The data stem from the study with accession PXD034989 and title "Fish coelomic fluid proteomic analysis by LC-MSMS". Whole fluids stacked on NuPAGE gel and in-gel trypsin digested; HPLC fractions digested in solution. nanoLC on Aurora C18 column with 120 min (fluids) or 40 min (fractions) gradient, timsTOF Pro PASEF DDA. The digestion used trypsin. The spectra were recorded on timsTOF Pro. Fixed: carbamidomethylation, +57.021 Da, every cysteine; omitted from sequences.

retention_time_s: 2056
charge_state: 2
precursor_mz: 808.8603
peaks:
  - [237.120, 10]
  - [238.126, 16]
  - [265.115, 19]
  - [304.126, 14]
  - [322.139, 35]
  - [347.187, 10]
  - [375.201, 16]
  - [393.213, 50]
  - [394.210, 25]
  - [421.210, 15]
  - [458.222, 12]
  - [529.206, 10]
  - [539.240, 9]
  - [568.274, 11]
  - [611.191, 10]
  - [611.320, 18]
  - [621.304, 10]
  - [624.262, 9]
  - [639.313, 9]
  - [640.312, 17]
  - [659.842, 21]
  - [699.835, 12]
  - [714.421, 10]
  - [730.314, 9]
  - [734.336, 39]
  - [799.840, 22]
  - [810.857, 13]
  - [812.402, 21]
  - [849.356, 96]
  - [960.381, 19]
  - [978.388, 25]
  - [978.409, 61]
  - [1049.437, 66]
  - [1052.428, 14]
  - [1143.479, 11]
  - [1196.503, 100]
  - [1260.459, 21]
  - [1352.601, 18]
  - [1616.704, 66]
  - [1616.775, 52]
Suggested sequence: YTGVFAENAEDSEGK
Chance of being right: 90%
Mods: none | Formula: C69H101N17O28 | Error: +3.6 ppm | Intensity explained: 62% | Bond coverage: 6 of 14 | Measured neutral mass: 1615.706 Da
Explained peaks: a2 = 237.120; b2 = 265.115; b3-H2O = 304.126; b3 = 322.139; internal GVFA = 375.201; a4 = 393.213; b4 = 421.210; b5 = 568.274; a6 = 611.320; b6-H2O = 621.304; b6 = 639.313; y8 = 849.356; y9-H2O = 960.381; y9 = 978.409; y10 = 1049.437; y11 = 1196.503; y13 = 1352.601; precursor = 1616.704